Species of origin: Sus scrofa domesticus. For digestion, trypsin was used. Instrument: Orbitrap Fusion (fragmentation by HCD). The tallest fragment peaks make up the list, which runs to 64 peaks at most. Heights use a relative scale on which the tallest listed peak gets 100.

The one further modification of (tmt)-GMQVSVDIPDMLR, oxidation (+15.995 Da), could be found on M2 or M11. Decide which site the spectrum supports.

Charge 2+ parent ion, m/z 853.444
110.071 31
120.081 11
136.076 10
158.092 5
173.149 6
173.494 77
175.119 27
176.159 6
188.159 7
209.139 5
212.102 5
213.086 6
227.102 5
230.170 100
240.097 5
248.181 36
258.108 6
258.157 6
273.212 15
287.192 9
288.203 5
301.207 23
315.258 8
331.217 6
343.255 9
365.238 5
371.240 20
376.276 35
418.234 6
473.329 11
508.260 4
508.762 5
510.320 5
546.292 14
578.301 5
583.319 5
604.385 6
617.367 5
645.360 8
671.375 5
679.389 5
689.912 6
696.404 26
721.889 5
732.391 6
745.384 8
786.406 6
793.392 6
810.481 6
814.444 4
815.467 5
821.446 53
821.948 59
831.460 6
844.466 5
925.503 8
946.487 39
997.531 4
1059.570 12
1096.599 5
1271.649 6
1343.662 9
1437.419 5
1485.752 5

The modified site is M11, giving (tmt)-GMQVSVDIPDM(ox)LR. Localization to M11 is in line with b3 at 546.292, b7 at 946.487 and b8 at 1059.570; localization to M2 is not.

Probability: 99%
Matched peaks:
175.119: y1
288.203: y2
287.192: b1
418.234: b2
546.292: b3
645.360: b4
732.391: b5
831.460: b6
946.487: b7
1059.570: b8
1271.649: b10
158.092: y1-NH3
371.240: y3-CH4SO
583.319: y5-CH4SO
696.404: y6-CH4SO
997.531: y9-CH4SO
1096.599: y10-CH4SO
617.367: a4
821.446: parent-CH4SO++
230.170: intact tag
821.948: parent-CH4SO++ 13C